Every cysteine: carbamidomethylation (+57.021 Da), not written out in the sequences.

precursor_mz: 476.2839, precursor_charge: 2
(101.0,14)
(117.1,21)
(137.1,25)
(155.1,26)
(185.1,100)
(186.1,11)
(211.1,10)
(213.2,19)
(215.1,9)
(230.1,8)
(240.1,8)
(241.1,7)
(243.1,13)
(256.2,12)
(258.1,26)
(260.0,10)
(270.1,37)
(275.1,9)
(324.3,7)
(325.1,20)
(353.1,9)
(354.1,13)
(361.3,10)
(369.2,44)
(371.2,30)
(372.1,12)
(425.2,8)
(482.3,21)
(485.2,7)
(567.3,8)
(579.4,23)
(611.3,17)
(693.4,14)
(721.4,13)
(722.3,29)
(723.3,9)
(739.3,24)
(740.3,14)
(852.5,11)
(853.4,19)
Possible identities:
  VIQEIVDK(+8.01) (0.99)
Modified residues: a heavy SILAC label on K8
Elemental formula: C36[13C]6H74N8[15N]2O14
Theoretical neutral mass: 950.5528 Da
Mass error: +0.5 ppm
Explained intensity: 54%
Cleavages seen: 7 of 7
Observed mass: 950.553 Da
Fragment matches: 137.1 [y1-H2O] | 155.1 [y1] | 185.1 [a2] | 213.2 [b2] | 270.1 [y2] | 324.3 [b3-NH3] | 369.2 [y3] | 482.3 [y4] | 611.3 [y5] | 721.4 [y6-H2O] | 722.3 [y6-NH3] | 723.3 [y6-NH3 iso1] | 739.3 [y6] | 740.3 [y6 iso1] | 852.5 [y7]

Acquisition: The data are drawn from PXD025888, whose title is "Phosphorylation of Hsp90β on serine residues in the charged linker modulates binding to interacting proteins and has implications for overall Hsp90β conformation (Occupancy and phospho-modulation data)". Organism of origin: Homo sapiens. The peptides were measured on Orbitrap Fusion. Expect fragment mass errors of up to 0.5 m/z.